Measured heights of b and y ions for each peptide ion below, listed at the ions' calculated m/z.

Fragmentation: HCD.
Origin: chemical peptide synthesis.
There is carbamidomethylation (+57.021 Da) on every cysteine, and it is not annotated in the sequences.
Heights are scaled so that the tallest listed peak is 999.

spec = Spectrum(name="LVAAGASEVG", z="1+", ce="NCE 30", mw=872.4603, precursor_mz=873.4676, mz_array=np.array([175.108, 213.160, 284.197, 304.150, 355.234, 391.182, 412.255, 483.293, 519.241, 570.325, 590.278, 661.315, 699.367, 798.436]), intensity_array=np.array([160, 529, 999, 50, 290, 110, 899, 889, 120, 390, 160, 150, 849, 260]), annotation=["y2", "b2", "b3", "y3", "b4", "y4", "b5", "b6", "y6", "b7", "y7", "y8", "b8", "b9"])

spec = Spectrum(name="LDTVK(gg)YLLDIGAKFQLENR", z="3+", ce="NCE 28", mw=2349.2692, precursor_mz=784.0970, mz_array=np.array([175.119, 229.118, 289.162, 330.166, 418.204, 429.234, 467.759, 503.277, 531.289, 531.788, 588.319, 645.844, 659.347, 671.372, 702.386, 758.928, 806.416, 834.436, 840.459, 846.472, 934.510, 947.520, 961.528, 1005.548, 1011.063, 1031.565, 1060.604, 1061.586, 1062.569, 1119.100, 1175.653, 1288.715, 1290.680, 1403.764, 1416.773]), intensity_array=np.array([30, 200, 100, 260, 40, 60, 70, 40, 60, 140, 500, 170, 90, 210, 350, 330, 240, 80, 999, 30, 60, 100, 969, 40, 210, 20, 60, 260, 280, 110, 130, 20, 40, 20, 20]), annotation=["y1", "b2", "y2", "b3", "y3", "b4", "y7^2", "y8^2", "y4", "y9^2", "b9^2", "y11^2", "y5", "b5", "y12^2", "y13^2", "y6", "b6", "y14^2", "b14^2", "y7", "b7", "y15^2", "y8", "y16^2", "b17^2", "b8", "y17^2", "y9", "y18^2", "y10", "b10", "y11", "y12", "b12"])

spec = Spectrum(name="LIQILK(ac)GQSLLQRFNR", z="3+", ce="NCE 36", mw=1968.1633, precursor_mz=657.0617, mz_array=np.array([175.119, 227.175, 289.162, 355.234, 436.230, 468.318, 517.299, 581.328, 592.331, 609.839, 694.891, 751.434, 807.976, 872.005, 928.547]), intensity_array=np.array([100, 140, 10, 250, 40, 30, 30, 30, 10, 609, 539, 919, 779, 999, 80]), annotation=["y1", "b2", "y2", "b3", "y3", "b4", "y8^2", "y9^2", "y4", "y10^2", "y11^2", "y12^2", "y13^2", "y14^2", "y15^2"])

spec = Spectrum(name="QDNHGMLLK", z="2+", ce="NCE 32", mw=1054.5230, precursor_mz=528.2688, mz_array=np.array([147.113, 244.093, 260.197, 342.132, 349.705, 358.136, 373.281, 406.726, 464.239, 495.195, 504.321, 552.216, 561.343, 683.257, 698.402, 796.341, 812.445, 909.425, 927.472]), intensity_array=np.array([999, 160, 360, 50, 90, 40, 90, 450, 130, 70, 50, 50, 340, 250, 400, 480, 440, 240, 130]), annotation=["y1", "b2", "y2", "b6^2", "y6^2", "b3", "y3", "y7^2", "y8^2", "b4", "y4", "b5", "y5", "b6", "y6", "b7", "y7", "b8", "y8"])

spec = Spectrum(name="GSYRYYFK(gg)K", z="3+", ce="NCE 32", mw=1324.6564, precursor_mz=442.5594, mz_array=np.array([145.061, 147.113, 232.616, 268.663, 314.148, 389.251, 395.680, 464.225, 509.777, 536.319, 591.309, 627.289, 634.825, 699.382, 790.352, 862.446, 937.420]), intensity_array=np.array([340, 519, 40, 20, 30, 659, 10, 470, 230, 639, 999, 340, 729, 110, 270, 60, 260]), annotation=["b2", "y1", "b4^2", "y3^2", "b5^2", "y2", "b6^2", "b4", "y6^2", "y3", "y7^2", "b5", "y8^2", "y4", "b6", "y5", "b7"])

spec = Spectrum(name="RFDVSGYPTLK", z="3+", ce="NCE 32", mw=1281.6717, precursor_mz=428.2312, mz_array=np.array([147.113, 229.652, 260.197, 304.177, 311.184, 361.245, 383.211, 419.204, 458.297, 518.272, 605.304, 621.361, 662.326, 678.382, 765.414, 825.389]), intensity_array=np.array([130, 100, 150, 50, 10, 110, 30, 999, 559, 290, 50, 60, 400, 150, 90, 20]), annotation=["y1", "y4^2", "y2", "b2", "y5^2", "y3", "y7^2", "b3", "y4", "b4", "b5", "y5", "b6", "y6", "y7", "b7"])